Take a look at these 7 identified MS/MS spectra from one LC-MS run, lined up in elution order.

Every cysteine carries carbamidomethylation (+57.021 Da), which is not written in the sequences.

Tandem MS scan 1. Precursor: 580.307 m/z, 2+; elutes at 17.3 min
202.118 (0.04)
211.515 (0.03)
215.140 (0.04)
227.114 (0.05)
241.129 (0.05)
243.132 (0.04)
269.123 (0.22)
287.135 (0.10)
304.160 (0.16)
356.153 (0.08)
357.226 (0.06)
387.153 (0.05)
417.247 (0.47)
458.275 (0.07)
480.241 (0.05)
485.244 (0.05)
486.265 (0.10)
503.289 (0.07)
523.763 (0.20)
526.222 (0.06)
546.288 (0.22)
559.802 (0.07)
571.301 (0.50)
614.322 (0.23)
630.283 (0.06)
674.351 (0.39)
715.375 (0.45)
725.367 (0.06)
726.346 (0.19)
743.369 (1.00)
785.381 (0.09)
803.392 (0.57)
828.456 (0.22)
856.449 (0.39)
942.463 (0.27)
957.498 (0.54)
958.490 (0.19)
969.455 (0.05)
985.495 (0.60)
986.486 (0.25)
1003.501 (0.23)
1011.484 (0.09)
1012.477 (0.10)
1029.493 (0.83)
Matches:
  ISREQELER: confident, 99%
Calculated mass: 1158.5993 Da
Bonds covered: 8 of 8
Neutral mass: 1158.599 Da
Interpreted peaks: 304.160 is y2, 417.247 is y3, 546.288 is y4, 674.351 is y5, 803.392 is y6, 480.241 is y7^2, 523.763 is y8^2, 357.226 is b3, 486.265 is b4, 614.322 is b5, 743.369 is b6, 856.449 is b7, 985.495 is b8, 287.135 is y2-NH3, 785.381 is y6-H2O, 942.463 is y7-NH3, 1029.493 is y8-NH3, 725.367 is b6-H2O, 726.346 is b6-NH3, 458.275 is a4, 715.375 is a6, 828.456 is a7, 957.498 is a8, 571.301 is parent-H2O^2, 215.140 is EL-CO internal, 243.132 is EL internal, 387.153 is EQE internal

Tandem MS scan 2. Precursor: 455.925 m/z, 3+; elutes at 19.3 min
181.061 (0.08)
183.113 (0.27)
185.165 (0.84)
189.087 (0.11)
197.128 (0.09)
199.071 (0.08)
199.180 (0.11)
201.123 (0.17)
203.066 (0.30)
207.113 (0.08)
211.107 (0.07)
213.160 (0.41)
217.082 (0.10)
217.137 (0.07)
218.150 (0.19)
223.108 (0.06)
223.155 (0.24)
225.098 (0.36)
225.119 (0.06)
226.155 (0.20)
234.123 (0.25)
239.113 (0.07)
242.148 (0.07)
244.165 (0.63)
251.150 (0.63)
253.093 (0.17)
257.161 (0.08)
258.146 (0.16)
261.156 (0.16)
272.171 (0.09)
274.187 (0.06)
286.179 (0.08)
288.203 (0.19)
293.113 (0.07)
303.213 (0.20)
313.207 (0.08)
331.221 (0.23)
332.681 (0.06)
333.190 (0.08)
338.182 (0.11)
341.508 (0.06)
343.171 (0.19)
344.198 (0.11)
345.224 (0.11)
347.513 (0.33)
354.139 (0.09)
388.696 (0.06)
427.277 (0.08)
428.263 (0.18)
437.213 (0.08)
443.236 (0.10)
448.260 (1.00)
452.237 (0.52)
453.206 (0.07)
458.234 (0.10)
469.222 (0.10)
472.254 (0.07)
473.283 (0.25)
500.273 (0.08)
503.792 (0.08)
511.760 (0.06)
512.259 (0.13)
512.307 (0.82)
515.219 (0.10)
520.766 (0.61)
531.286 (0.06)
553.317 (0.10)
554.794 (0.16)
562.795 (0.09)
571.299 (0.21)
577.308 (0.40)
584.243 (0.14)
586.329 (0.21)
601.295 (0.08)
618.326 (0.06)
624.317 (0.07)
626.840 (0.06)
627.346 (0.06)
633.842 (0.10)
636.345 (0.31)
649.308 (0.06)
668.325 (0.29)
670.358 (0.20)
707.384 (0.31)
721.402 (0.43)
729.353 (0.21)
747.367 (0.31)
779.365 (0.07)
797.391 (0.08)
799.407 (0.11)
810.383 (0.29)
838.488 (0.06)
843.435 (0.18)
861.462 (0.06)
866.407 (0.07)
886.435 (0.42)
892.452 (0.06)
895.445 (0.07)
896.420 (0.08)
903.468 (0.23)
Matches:
  VLLHSEVQERR: confident, 99%
Calculated mass: 1364.7524 Da
Bonds covered: 5 of 10
Neutral mass: 1364.753 Da
Interpreted peaks: 331.221 is y2, 344.198 is y5^2, 903.468 is y7, 452.237 is y7^2, 520.766 is y8^2, 347.513 is y8^3, 577.308 is y9^2, 213.160 is b2, 313.207 is y2-H2O, 443.236 is y3-NH3, 571.299 is y4-NH3, 670.358 is y5-NH3, 799.407 is y6-NH3, 886.435 is y7-NH3, 511.760 is y8-H2O^2, 512.259 is y8-NH3^2, 185.165 is a2, 338.182 is LHS internal, 354.139 is HSE internal

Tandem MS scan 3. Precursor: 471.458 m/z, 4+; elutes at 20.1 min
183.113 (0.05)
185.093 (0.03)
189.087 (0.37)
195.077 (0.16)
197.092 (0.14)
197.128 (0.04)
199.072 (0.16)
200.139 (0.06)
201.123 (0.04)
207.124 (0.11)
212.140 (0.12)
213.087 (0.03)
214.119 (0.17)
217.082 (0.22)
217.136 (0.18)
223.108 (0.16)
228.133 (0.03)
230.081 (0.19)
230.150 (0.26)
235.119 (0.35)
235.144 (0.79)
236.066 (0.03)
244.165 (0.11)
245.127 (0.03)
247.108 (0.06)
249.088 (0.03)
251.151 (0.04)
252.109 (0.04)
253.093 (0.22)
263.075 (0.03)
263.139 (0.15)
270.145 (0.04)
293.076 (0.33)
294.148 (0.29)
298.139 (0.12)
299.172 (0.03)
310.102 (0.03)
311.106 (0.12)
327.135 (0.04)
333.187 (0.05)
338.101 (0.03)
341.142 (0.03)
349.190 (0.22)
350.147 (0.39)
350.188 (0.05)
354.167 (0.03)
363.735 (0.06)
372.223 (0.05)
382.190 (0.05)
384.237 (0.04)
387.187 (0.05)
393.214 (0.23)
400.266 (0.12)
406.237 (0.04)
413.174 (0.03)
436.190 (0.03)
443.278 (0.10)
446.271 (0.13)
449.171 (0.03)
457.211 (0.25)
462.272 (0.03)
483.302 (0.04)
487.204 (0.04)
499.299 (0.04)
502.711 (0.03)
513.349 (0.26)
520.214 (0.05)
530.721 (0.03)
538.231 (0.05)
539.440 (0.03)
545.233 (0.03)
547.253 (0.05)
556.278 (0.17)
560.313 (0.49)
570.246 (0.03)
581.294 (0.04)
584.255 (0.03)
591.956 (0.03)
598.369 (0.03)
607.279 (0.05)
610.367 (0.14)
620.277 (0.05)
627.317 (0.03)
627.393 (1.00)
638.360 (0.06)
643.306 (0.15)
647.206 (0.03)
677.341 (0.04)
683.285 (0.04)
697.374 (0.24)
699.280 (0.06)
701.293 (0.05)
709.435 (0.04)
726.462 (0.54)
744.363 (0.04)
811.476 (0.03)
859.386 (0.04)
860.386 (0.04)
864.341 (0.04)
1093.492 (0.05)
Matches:
  YVNPDHPHDTSYYM[Oxidation]K: confident, 99%
Calculated mass: 1881.7992 Da
Bonds covered: 6 of 14
Neutral mass: 1881.803 Da
Interpreted peaks: 294.148 is y2, 457.211 is y3, 620.277 is y4, 530.721 is y8^2, 263.139 is b2, 538.231 is b9^2, 230.150 is y2-CH4SO, 393.214 is y3-CH4SO, 556.278 is y4-CH4SO, 643.306 is y5-CH4SO, 859.386 is y7-CH4SO, 1093.492 is y9-CH4SO, 570.246 is y9-H2O^2, 245.127 is b2-H2O, 235.144 is a2, 349.190 is a3, 860.386 is y7-CH4SO 13C

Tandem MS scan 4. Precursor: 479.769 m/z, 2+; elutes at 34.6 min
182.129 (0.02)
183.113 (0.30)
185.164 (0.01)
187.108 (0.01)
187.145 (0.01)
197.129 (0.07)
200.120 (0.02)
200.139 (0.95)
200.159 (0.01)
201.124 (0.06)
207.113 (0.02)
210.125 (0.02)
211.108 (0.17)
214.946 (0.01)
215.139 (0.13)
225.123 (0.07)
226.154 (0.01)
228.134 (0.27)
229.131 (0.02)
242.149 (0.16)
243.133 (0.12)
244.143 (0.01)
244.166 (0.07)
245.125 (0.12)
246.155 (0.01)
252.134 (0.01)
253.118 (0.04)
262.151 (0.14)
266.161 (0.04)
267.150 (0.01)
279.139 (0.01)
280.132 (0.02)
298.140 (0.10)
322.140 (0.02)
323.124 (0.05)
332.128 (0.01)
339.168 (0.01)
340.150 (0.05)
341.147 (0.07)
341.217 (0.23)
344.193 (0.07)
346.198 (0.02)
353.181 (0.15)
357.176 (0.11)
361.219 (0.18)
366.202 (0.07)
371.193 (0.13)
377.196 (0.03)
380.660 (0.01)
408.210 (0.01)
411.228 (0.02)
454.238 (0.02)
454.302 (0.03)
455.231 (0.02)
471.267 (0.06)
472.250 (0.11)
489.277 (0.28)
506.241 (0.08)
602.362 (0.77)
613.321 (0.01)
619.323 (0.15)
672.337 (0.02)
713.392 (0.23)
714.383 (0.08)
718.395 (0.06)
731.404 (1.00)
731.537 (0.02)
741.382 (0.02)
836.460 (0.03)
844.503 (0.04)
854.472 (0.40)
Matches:
  NLELQVSR: confident, 99%
Calculated mass: 957.5243 Da
Bonds covered: 5 of 7
Neutral mass: 957.523 Da
Interpreted peaks: 262.151 is y2, 361.219 is y3, 489.277 is y4, 602.362 is y5, 731.404 is y6, 366.202 is y6^2, 228.134 is b2, 357.176 is b3, 244.143 is y2-H2O, 245.125 is y2-NH3, 344.193 is y3-NH3, 471.267 is y4-H2O, 472.250 is y4-NH3, 713.392 is y6-H2O, 714.383 is y6-NH3, 210.125 is b2-H2O, 211.108 is b2-NH3, 339.168 is b3-H2O, 340.150 is b3-NH3, 200.139 is a2, 187.108 is VS internal, 215.139 is LE-CO internal, 225.123 is LE-H2O internal, 242.149 is LQ internal, 243.133 is LE internal, 341.217 is LQV internal, 353.181 is ELQ-H2O internal, 371.193 is ELQ internal

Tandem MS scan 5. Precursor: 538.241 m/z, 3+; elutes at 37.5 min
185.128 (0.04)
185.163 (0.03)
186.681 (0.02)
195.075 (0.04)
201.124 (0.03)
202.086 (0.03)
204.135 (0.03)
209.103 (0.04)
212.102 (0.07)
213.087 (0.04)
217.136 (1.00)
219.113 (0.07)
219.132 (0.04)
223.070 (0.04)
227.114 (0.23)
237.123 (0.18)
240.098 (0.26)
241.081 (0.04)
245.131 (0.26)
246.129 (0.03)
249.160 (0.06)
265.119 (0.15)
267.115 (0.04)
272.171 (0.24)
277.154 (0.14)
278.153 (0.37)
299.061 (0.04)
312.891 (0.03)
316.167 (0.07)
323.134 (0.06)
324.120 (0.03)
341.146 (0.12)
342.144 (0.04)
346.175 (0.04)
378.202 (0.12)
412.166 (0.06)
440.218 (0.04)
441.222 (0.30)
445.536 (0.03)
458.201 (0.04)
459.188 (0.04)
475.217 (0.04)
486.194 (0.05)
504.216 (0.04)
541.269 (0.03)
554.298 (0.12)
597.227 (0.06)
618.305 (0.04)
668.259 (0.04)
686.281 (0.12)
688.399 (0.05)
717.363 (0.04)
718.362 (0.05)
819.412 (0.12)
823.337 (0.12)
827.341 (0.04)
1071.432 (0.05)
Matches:
  MLAPFTEHGSAEDAH: fairly confident, 90%
Calculated mass: 1611.6988 Da
Bonds covered: 6 of 14
Neutral mass: 1611.701 Da
Interpreted peaks: 227.114 is y2, 342.144 is y3, 686.281 is y7, 823.337 is y8, 412.166 is y8^2, 245.131 is b2, 316.167 is b3, 209.103 is y2-H2O, 668.259 is y7-H2O, 217.136 is a2, 346.175 is PFT internal, 475.217 is PFTE internal

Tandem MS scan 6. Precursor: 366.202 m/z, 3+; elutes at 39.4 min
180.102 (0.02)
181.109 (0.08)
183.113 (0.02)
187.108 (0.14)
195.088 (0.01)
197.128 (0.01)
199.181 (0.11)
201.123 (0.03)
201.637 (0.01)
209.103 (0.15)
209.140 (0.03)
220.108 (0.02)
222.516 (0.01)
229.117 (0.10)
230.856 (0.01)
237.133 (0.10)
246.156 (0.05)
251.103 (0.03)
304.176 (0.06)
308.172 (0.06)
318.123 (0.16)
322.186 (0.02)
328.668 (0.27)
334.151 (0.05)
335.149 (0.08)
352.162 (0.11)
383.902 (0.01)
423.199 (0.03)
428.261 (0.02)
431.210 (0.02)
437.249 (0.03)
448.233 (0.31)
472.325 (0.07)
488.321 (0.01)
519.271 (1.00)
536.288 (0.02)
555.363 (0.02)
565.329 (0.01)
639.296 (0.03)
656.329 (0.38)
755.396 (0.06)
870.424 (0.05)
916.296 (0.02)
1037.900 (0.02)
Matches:
  LLDVHALCR: confident, 99%
Calculated mass: 1095.5859 Da
Bonds covered: 6 of 8
Neutral mass: 1095.584 Da
Interpreted peaks: 335.149 is y2, 448.233 is y3, 519.271 is y4, 656.329 is y5, 328.668 is y5^2, 755.396 is y6, 870.424 is y7, 318.123 is y2-NH3, 431.210 is y3-NH3, 639.296 is y5-NH3, 199.181 is a2, 181.109 is HA-CO internal, 201.123 is LD-CO internal, 209.103 is HA internal, 209.140 is VH-CO internal, 229.117 is LD internal, 237.133 is VH internal, 308.172 is VHA internal, 322.186 is HAL internal, 352.162 is DVH internal, 423.199 is DVHA internal

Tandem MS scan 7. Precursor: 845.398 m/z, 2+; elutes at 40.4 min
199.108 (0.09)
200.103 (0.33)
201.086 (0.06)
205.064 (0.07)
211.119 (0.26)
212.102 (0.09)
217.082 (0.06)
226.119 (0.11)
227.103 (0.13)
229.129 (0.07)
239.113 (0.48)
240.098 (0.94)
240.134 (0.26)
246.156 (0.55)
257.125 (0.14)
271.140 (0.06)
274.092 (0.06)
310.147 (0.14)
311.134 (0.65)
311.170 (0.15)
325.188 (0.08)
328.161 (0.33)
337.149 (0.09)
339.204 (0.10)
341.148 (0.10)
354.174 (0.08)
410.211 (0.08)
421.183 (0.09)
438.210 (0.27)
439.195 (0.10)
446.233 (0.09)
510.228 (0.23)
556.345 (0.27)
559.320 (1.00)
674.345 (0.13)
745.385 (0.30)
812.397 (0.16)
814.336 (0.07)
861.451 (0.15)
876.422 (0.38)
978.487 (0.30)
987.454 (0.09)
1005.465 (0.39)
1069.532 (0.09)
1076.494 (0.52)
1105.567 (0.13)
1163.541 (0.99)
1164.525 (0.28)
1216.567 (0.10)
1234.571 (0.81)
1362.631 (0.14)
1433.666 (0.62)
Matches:
  QQAQASAEMADLAEAR: confident, 99%
Calculated mass: 1688.7788 Da
Bonds covered: 12 of 15
Neutral mass: 1688.781 Da
Interpreted peaks: 246.156 is y2, 446.233 is y4, 559.320 is y5, 674.345 is y6, 745.385 is y7, 876.422 is y8, 1005.465 is y9, 1076.494 is y10, 1163.541 is y11, 1234.571 is y12, 1362.631 is y13, 1433.666 is y14, 257.125 is b2, 328.161 is b3, 987.454 is y9-H2O, 1216.567 is y12-H2O, 239.113 is b2-H2O, 240.098 is b2-NH3, 310.147 is b3-H2O, 311.134 is b3-NH3, 438.210 is b4-H2O, 439.195 is b4-NH3, 510.228 is b5-NH3, 229.129 is a2, 200.103 is QA internal, 201.086 is AE internal, 271.140 is AQA internal

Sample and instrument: The sample material stems from Leishmania mexicana MHOM/GT/2001/U1103. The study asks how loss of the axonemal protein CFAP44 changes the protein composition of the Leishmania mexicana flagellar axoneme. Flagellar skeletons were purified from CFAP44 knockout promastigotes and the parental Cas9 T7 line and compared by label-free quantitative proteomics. Conditions of this sample: strain: MHOM/GT/2001/U1103 Cas9 T7; material: flagellar skeletons (axonemes) of promastigotes; genotype: parental (Cas9 T7); extract: detergent- and salt-insoluble flagellar skeleton fraction. Digestion enzyme: trypsin. Which instrument and fragmentation? Q Exactive and HCD.